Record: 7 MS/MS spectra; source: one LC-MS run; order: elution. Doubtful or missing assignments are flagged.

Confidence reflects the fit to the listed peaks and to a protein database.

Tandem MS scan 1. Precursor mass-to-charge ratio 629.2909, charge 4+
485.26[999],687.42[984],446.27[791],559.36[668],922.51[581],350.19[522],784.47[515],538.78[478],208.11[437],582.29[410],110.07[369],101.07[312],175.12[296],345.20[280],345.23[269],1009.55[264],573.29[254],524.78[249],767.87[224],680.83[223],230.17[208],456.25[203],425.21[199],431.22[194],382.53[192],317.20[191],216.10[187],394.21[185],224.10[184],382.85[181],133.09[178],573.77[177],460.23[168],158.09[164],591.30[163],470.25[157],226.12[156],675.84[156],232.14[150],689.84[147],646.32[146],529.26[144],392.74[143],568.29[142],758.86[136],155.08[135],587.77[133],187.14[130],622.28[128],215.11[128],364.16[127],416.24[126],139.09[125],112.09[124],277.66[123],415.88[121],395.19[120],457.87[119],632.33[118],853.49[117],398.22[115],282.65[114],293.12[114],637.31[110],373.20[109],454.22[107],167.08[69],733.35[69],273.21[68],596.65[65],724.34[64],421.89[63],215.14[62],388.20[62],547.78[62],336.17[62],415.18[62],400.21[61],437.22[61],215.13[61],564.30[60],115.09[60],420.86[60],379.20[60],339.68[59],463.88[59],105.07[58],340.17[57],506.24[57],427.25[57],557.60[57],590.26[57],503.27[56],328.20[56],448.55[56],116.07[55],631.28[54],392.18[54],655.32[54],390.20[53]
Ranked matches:
#1 (tmt)-DAS(ph)PGRGSHSQSSS(ph)PGALTLGR	favoured, 80%
#2 (tmt)-DASPGRGS(ph)HSQSSS(ph)PGALTLGR	outside chance, 20%
The doubt is over which residue is modified.
Precursor neutral mass: 2513.134 Da
Peak identities, assuming the first: 101.07 = immonium Q | 110.07 = immonium H | 112.09 = immonium R-NH3 | 155.08 = int(PG) | 158.09 = y(1)-NH3 | 175.12 = y(1) | 187.14 = int(LT-CO) | 215.11 = y(2)-NH3 | 215.13 = y(4)-NH3++ | 215.14 = int(LT) | 216.10 = int(SQ) | 226.12 = int(PGA) | 230.17 = intact tag | 232.14 = y(2) | 317.20 = a(1) | 328.20 = y(3)-NH3 | 345.20 = b(1) | 345.23 = y(3) | 392.18 = b(9)+++ | 392.74 = y(8)++ | 398.22 = b(2)-H2O | 416.24 = b(2) | 427.25 = y(9)-H3PO4++ | 446.27 = y(4) | 463.88 = b(11)+++ | 470.25 = b(8)-H3PO4++ | 485.26 = b(3)-H3PO4 | 538.78 = b(9)-H3PO4++ | 559.36 = y(5) | 582.29 = b(10)-H3PO4++ | 587.77 = b(9)++ | 622.28 = b(10)-H2O++ | 631.28 = b(10)++ | 646.32 = b(11)-H3PO4++ | 687.42 = y(7) | 689.84 = b(12)-H3PO4++ | 733.35 = b(13)-H3PO4++ | 784.47 = y(8) | 853.49 = y(9)-H3PO4

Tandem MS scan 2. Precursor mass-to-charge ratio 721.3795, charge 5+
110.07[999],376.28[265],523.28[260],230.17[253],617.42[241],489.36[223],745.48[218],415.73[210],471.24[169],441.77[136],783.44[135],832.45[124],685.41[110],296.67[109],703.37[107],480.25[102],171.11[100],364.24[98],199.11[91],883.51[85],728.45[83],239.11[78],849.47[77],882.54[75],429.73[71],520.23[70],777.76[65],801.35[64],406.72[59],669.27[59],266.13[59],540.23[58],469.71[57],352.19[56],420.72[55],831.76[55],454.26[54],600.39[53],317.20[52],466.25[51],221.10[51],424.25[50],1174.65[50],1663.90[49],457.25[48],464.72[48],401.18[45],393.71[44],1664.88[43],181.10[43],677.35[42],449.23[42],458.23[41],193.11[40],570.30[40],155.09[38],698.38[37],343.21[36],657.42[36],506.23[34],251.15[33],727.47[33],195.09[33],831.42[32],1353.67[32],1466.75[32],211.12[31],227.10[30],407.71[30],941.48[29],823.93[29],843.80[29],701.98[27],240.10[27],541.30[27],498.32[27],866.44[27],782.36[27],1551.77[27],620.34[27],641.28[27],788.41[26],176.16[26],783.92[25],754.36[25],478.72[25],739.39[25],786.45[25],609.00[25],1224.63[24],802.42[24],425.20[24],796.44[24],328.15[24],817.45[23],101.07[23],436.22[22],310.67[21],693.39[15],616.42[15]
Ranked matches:
#1 (tmt)-SHS(ph)PTHTPTPETK(tmt)PPTEDELHQQIK(tmt)	probable, 90%
Calculated mass: 3601.8386 Da; Precursor error: +6.2 ppm; Cleavages seen: 13 of 24; Precursor neutral mass: 3601.861 Da; Order taken from the database: S3-H6, P8-T9, P10-K13, P15-E19
Peak identities: 101.07 = immonium Q | 110.07 = immonium H | 171.11 = int(PT-CO) | 181.10 = int(PT-H2O) | 199.11 = int(PT) | 211.12 = int(TH-CO) | 221.10 = int(TH-H2O) | 227.10 = int(PE) | 230.17 = intact tag | 239.11 = int(TH) | 251.15 = int(LH) | 266.13 = int(HQ) | 310.67 = b(4)-H3PO4++ | 317.20 = b(1) | 328.15 = int(TPE) | 376.28 = y(1) | 401.18 = b(5)-H2O++ | 425.20 = int(PTPE) | 429.73 = b(6)-H3PO4++ | 441.77 = y(5)++ | 454.26 = b(2) | 469.71 = b(6)-H2O++ | 478.72 = b(6)++ | 480.25 = b(7)-H3PO4++ | 489.36 = y(2) | 498.32 = y(6)++ | 520.23 = b(7)-H2O++ | 523.28 = b(3)-H3PO4 | 540.23 = int(PPTED) | 600.39 = y(3)-NH3 | 617.42 = y(3) | 669.27 = int(PPTEDE) | 685.41 = int(PETK(tmt)) | 727.47 = y(4)-H2O | 728.45 = y(4)-NH3 | 745.48 = y(4) | 783.44 = y(16)+++ | 783.92 = y(11)++ | 801.35 = b(5)-H2O | 823.93 = y(12)-NH3++ | 832.45 = y(12)++ | 849.47 = y(18)+++ | 882.54 = y(5) | 883.51 = int(PTPETK(tmt)) | 1174.65 = y(16)++ | 1663.90 = y(12)

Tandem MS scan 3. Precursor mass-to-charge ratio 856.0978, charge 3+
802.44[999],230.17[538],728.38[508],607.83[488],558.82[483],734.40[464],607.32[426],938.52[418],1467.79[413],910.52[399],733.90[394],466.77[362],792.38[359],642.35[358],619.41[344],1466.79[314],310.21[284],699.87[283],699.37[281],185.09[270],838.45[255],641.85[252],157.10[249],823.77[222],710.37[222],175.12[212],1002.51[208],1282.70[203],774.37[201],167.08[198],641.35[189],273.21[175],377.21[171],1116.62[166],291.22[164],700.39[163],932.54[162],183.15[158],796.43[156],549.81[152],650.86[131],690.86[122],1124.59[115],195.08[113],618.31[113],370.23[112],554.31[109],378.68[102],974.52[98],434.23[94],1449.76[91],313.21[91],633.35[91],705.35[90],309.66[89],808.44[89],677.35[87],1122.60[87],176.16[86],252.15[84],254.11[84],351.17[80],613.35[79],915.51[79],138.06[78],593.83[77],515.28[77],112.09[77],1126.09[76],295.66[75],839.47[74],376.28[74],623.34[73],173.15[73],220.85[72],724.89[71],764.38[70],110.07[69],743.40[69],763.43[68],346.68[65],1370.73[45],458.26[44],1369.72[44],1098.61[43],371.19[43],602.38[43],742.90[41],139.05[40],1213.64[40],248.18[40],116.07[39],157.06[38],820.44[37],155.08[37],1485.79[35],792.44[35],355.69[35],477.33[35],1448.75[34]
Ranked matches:
#1 (tmt)-M(ox)GPSSSPIPSPSPS(ph)PTDSK(tmt)R	uncertain, 50%
#2 (tmt)-M(ox)GPSSSPIPSPS(ph)PSPTDSK(tmt)R	uncertain, 40%
The doubt is over which residue is modified.
Precursor neutral mass: 2565.272 Da
Peak identities, assuming the first: 112.09 = immonium R-NH3 | 175.12 = y(1) | 230.17 = intact tag | 310.21 = y(3)++ | 370.23 = b(2)-CH4SO | 377.21 = b(1) | 434.23 = b(2) | 458.26 = y(6)-NH3++ | 466.77 = y(6)++ | 549.81 = y(8)-H3PO4++ | 554.31 = b(4)-CH4SO | 602.38 = y(3)-NH3 | 618.31 = b(4) | 619.41 = y(3) | 641.35 = b(5)-CH4SO | 641.85 = y(10)-H3PO4++ | 642.35 = y(10)-H3PO4++ iso1 | 677.35 = a(5) | 705.35 = b(5) | 728.38 = b(6)-CH4SO | 733.90 = y(12)-H3PO4++ | 734.40 = y(12)-H3PO4++ iso1 | 764.38 = a(6) | 774.37 = b(6)-H2O | 792.38 = b(6) | 915.51 = y(6)-NH3 | 932.54 = y(6) | 938.52 = b(8)-CH4SO | 974.52 = a(8) | 1002.51 = b(8) | 1098.61 = y(8)-H3PO4 | 1122.60 = b(10)-CH4SO | 1282.70 = y(10)-H3PO4 | 1369.72 = y(11)-H3PO4 | 1370.73 = y(11)-H3PO4 iso1 | 1466.79 = y(12)-H3PO4 | 1467.79 = y(12)-H3PO4 iso1

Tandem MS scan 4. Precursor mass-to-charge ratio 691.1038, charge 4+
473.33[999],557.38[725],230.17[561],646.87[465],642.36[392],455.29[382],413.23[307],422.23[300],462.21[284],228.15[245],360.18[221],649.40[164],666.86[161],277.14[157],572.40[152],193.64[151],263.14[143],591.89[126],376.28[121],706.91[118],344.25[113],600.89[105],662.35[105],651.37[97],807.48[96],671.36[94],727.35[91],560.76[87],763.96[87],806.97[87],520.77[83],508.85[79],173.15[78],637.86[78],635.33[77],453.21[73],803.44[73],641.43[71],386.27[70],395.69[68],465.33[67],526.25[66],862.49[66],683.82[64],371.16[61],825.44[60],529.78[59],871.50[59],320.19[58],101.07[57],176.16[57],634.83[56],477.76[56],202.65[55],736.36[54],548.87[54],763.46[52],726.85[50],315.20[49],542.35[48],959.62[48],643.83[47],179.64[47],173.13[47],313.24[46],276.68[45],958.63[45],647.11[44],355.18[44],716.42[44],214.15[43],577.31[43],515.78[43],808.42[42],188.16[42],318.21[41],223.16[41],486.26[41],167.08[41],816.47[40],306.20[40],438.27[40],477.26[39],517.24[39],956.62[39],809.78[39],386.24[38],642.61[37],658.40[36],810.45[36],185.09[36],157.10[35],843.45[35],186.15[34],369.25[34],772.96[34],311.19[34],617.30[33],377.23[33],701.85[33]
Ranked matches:
#1 (tmt)-RS(ph)PSADQSLDDS(ph)PSK(tmt)VPK(tmt)	secure, 99%
Calculated mass: 2760.3705 Da; Precursor error: +5.6 ppm; Cleavages seen: 11 of 17; Precursor neutral mass: 2760.386 Da; Order taken from the database: P3-D6, S8-D10, D11-S12
Peak identities: 101.07 = immonium Q | 157.10 = int(PS-CO) | 167.08 = int(PS-H2O) | 185.09 = int(PS) | 193.64 = b(1)++ | 228.15 = b(2)-H3PO4++ | 230.17 = intact tag | 276.68 = b(3)-H3PO4++ | 277.14 = b(2)++ | 320.19 = b(4)-H3PO4++ | 360.18 = b(4)-H2O++ | 371.16 = int(PSAD) | 376.28 = y(1) | 386.27 = b(1) | 395.69 = b(5)-H2O++ | 413.23 = b(6)-H3PO4++ | 453.21 = b(6)-H2O++ | 455.29 = b(2)-H3PO4 | 462.21 = b(6)++ | 465.33 = y(4)++ | 473.33 = y(2) | 477.26 = b(7)-H3PO4++ | 508.85 = y(5)++ | 517.24 = b(7)-H2O++ | 520.77 = b(8)-H3PO4++ | 526.25 = b(7)++ | 542.35 = int(PSK(tmt)) | 557.38 = y(6)++ | 560.76 = b(8)-H2O++ | 572.40 = y(3) | 577.31 = b(9)-H3PO4++ | 591.89 = y(7)-H3PO4++ | 617.30 = b(9)-H2O++ | 634.83 = b(10)-H3PO4++ | 635.33 = b(10)-H3PO4++ iso1 | 641.43 = int(PSK(tmt)V) | 649.40 = y(8)-H3PO4++ | 683.82 = b(10)++ | 706.91 = y(9)-H3PO4++ | 763.46 = y(10)-H3PO4++ | 763.96 = y(10)-H3PO4++ iso1 | 803.44 = y(10)-H2O++ | 806.97 = y(11)-H3PO4++ | 807.48 = y(11)-H3PO4++ iso1 | 825.44 = b(6)-H3PO4

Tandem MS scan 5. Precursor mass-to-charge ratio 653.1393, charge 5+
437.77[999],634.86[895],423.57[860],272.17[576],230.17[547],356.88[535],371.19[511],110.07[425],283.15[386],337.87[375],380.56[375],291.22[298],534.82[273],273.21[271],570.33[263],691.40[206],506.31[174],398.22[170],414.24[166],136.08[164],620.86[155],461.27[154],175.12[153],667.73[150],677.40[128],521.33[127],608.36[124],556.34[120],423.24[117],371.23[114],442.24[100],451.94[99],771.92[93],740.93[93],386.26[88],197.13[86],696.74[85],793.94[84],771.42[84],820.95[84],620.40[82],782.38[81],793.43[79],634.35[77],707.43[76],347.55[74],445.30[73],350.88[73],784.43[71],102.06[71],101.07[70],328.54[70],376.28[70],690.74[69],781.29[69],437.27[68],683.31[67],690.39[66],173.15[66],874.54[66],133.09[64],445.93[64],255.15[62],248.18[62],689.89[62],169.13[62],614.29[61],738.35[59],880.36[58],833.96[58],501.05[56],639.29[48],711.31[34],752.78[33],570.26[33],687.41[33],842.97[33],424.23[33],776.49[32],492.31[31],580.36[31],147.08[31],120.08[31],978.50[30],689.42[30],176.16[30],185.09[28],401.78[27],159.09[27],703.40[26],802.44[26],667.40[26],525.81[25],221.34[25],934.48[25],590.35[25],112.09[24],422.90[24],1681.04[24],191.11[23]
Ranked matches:
#1 (tmt)-AK(tmt)TDHGAEIVYK(tmt)SPVVS(ph)GDTS(ph)PR	probable, 85%
#2 (tmt)-AK(tmt)TDHGAEIVYK(tmt)SPVVS(ph)GDT(ph)SPR	outside chance, 15%
The doubt is over which residue is modified.
Calculated mass: 3260.6452 Da; Precursor error: +4.6 ppm; Cleavages seen: 11 of 22; Precursor neutral mass: 3260.660 Da; Order taken from the database: A1-D4, Y11-K12, P14-S21
Peak identities, assuming the first: 102.06 = immonium E | 110.07 = immonium H | 112.09 = immonium R-NH3 | 136.08 = immonium Y | 169.13 = int(PV-CO) | 175.12 = y(1) | 185.09 = int(SP) | 197.13 = int(PV) | 230.17 = intact tag | 255.15 = y(2)-NH3 | 272.17 = y(2) | 273.21 = a(1) | 337.87 = b(5)+++ | 356.88 = b(6)+++ | 371.19 = int(GAEI) | 380.56 = b(7)+++ | 423.57 = b(8)+++ | 437.77 = b(4)++ | 442.24 = y(4)-H3PO4 | 445.30 = int(K(tmt)S) | 461.27 = b(9)+++ | 506.31 = b(5)++ | 521.33 = int(YK(tmt)) | 525.81 = b(6)-H2O++ | 534.82 = b(6)++ | 570.33 = b(7)++ | 590.35 = int(YK(tmt)S-H2O) | 608.36 = int(YK(tmt)S) | 614.29 = y(6)-H3PO4 | 620.40 = int(VYK(tmt)) | 634.86 = b(8)++ | 667.73 = b(12)+++ | 691.40 = b(9)++ | 696.74 = b(13)+++ | 707.43 = int(VYK(tmt)S) | 740.93 = b(10)++ | 781.29 = y(7)-H3PO4 | 874.54 = b(4) | 880.36 = y(8)-H3PO4

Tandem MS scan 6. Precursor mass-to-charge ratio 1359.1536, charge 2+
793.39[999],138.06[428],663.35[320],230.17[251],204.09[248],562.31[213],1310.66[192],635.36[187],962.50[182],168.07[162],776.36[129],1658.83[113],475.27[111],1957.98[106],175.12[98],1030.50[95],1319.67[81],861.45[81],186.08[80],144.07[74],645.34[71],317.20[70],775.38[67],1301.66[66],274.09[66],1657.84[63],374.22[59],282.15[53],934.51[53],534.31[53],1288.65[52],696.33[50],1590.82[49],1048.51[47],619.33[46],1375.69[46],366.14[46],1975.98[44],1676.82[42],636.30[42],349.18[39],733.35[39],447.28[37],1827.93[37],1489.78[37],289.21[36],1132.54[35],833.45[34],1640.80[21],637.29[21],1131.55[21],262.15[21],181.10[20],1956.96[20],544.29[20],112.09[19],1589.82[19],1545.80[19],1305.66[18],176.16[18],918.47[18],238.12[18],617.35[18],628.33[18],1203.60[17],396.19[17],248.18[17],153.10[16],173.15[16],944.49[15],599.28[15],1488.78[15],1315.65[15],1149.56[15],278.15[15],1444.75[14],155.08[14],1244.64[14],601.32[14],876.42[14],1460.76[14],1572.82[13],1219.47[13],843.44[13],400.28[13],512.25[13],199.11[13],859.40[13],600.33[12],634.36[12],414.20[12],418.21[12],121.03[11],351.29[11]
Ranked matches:
#1 (tmt)-SGTSTPTTPGSTAITPGT(ph)PPSYSSR	favoured, 80%
#2 (tmt)-SGTSTPTTPGSTAIT(ph)PGTPPSYSSR	outside chance, 15%
The doubt is over which residue is modified.
Precursor neutral mass: 2716.293 Da
Peak identities, assuming the first: 112.09 = immonium R-NH3 | 155.08 = int(PG) | 175.12 = y(1) | 181.10 = int(TP-H2O) | 199.11 = int(TP) | 230.17 = intact tag | 262.15 = y(2) | 282.15 = int(PPS) | 289.21 = a(1) | 317.20 = b(1) | 349.18 = y(3) | 374.22 = b(2) | 414.20 = int(PGSTA) | 447.28 = a(3) | 475.27 = b(3) | 512.25 = y(4) | 534.31 = a(4) | 544.29 = b(4)-H2O | 562.31 = b(4) | 599.28 = y(5) | 635.36 = a(5) | 645.34 = b(5)-H2O | 663.35 = b(5) | 696.33 = y(6) | 775.38 = y(7)-H2O | 776.36 = y(7)-NH3 | 793.39 = y(7) | 833.45 = a(7) | 843.44 = b(7)-H2O | 861.45 = b(7) | 876.42 = y(8)-H3PO4 | 934.51 = a(8) | 944.49 = b(8)-H2O | 962.50 = b(8) | 1030.50 = y(10)-H3PO4 | 1131.55 = y(11)-H3PO4 | 1203.60 = b(11) | 1244.64 = y(12)-H3PO4 | 1375.69 = b(13) | 1488.78 = b(14) | 1589.82 = b(15) | 1657.84 = y(17)-H3PO4 | 1658.83 = y(17)-H3PO4 iso1 | 1956.96 = y(20)-H3PO4

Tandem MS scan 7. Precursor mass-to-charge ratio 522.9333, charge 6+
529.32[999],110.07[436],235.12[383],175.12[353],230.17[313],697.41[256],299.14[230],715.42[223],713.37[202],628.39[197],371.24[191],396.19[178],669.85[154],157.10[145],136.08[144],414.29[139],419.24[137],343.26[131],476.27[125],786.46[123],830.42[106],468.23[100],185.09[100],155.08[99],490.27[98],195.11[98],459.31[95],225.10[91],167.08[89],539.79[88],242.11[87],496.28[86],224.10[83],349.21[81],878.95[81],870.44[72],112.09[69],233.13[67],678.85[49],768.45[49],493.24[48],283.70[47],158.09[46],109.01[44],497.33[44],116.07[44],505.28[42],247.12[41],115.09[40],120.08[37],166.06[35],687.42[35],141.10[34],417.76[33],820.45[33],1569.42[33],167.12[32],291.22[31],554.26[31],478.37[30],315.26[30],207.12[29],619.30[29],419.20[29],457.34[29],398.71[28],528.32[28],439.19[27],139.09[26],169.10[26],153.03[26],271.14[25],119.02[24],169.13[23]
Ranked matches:
#1 (tmt)-LADVSAPSGGPPPPHSPYSGPPSRGS(ph)PVR	favoured, 75%
#2 (tmt)-LADVSAPSGGPPPPHSPYSGPPS(ph)RGSPVR	outside chance, 20%
The doubt is over which residue is modified.
Precursor neutral mass: 3131.556 Da
Peak identities, assuming the first: 110.07 = immonium H | 112.09 = immonium R-NH3 | 136.08 = immonium Y | 141.10 = int(AP-CO) | 155.08 = int(GP) | 157.10 = int(PS-CO) | 158.09 = y(1)-NH3 | 167.08 = int(PS-H2O) | 167.12 = int(PP-CO) | 169.10 = int(AP) | 175.12 = y(1) | 185.09 = int(PS) | 195.11 = int(PP) | 207.12 = int(PH-CO) | 224.10 = int(PSG-H2O) | 225.10 = int(HS) | 230.17 = intact tag | 235.12 = int(PH) | 242.11 = int(PSG) | 299.14 = int(PSGG) | 315.26 = a(1) | 343.26 = b(1) | 371.24 = y(3) | 396.19 = int(PSGGP) | 414.29 = b(2) | 419.20 = int(PPHS) | 419.24 = y(8)-H3PO4++ | 468.23 = y(8)++ | 493.24 = int(PSGGPP) | 496.28 = y(10)-H3PO4++ | 529.32 = b(3) | 539.79 = y(11)-H3PO4++ | 554.26 = y(15)+++ | 628.39 = b(4) | 669.85 = y(13)-H3PO4++ | 687.42 = a(5) | 697.41 = b(5)-H2O | 713.37 = y(14)-H3PO4++ | 715.42 = b(5) | 768.45 = b(6)-H2O | 786.46 = b(6) | 830.42 = y(16)-H3PO4++ | 878.95 = y(17)-H3PO4++

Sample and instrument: Derived from Mus musculus. The sample: method: TMT labelled, phosphopeptide enrichment, LC-MS/MS. Protease used: trypsin. Dissociation method: HCD.